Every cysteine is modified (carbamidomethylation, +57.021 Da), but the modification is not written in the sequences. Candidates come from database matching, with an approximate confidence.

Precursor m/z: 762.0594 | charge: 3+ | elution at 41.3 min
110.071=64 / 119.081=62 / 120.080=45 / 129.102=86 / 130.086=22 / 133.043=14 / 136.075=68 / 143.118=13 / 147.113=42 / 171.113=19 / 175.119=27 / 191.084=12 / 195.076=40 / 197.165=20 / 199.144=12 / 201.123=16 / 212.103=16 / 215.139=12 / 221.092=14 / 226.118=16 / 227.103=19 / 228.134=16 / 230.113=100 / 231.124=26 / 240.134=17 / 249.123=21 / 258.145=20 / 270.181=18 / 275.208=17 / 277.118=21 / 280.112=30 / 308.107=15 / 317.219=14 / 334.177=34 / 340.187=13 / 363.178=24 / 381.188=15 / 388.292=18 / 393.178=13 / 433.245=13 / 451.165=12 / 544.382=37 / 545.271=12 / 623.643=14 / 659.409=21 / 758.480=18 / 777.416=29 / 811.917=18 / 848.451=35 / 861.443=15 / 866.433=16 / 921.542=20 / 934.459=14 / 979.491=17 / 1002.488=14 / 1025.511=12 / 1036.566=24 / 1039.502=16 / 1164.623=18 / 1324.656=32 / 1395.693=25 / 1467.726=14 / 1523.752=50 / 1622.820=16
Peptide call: TQYGIVVGAACQDYVDGVIKK 99%
Mods: only the fixed ones; Chemical formula: C101H162N26O32S; Mass error: -0.2 ppm; Matched intensity: 50%; Cleavages seen: 16 of 20; Observed mass: 2283.156 Da; Order not shown by the fragments: T1-Q2, G4-I5, G8-A9, G17-V18
Peak annotations:
110.071=64 = n/a / 119.081=62 = n/a / 120.080=45 = n/a / 129.102=86 = y1-H2O / 130.086=22 = y1-NH3 / 133.043=14 = Imm-C(cam) / 136.075=68 = Imm-Y / 143.118=13 = n/a / 147.113=42 = y1 / 171.113=19 = n/a / 175.119=27 = n/a / 191.084=12 = n/a / 195.076=40 = n/a / 197.165=20 = n/a / 199.144=12 = n/a / 201.123=16 = n/a / 212.103=16 = b2-H2O / 215.139=12 = n/a / 221.092=14 = n/a / 226.118=16 = n/a / 227.103=19 = n/a / 228.134=16 = internal-VGA / 230.113=100 = b2 / 231.124=26 = n/a / 240.134=17 = n/a / 249.123=21 = n/a / 258.145=20 = n/a / 270.181=18 = internal-GIV / 275.208=17 = y2 / 277.118=21 = n/a / 280.112=30 = n/a / 308.107=15 = n/a / 317.219=14 = n/a / 334.177=34 = internal-YGI / 340.187=13 = n/a / 363.178=24 = n/a / 381.188=15 = n/a / 388.292=18 = y3 / 393.178=13 = b3 / 433.245=13 = internal-YGIV / 451.165=12 = n/a / 544.382=37 = y5 / 545.271=12 = b5-H2O / 623.643=14 = n/a / 659.409=21 = y6 / 758.480=18 = y7 / 777.416=29 = n/a / 811.917=18 = y15^2 / 848.451=35 = n/a / 861.443=15 = y16^2 / 866.433=16 = n/a / 921.542=20 = y8 / 934.459=14 = n/a / 979.491=17 = n/a / 1002.488=14 = n/a / 1025.511=12 = n/a / 1036.566=24 = y9 / 1039.502=16 = n/a / 1164.623=18 = y10 / 1324.656=32 = y11 / 1395.693=25 = y12 / 1467.726=14 = n/a / 1523.752=50 = y14 / 1622.820=16 = y15

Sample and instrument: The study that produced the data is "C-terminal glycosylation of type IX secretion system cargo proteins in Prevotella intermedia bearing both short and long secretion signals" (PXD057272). Taxon: Prevotella intermedia ATCC 25611 = DSM 20706. enzyme=trypsin. Instrument = Orbitrap Fusion Lumos.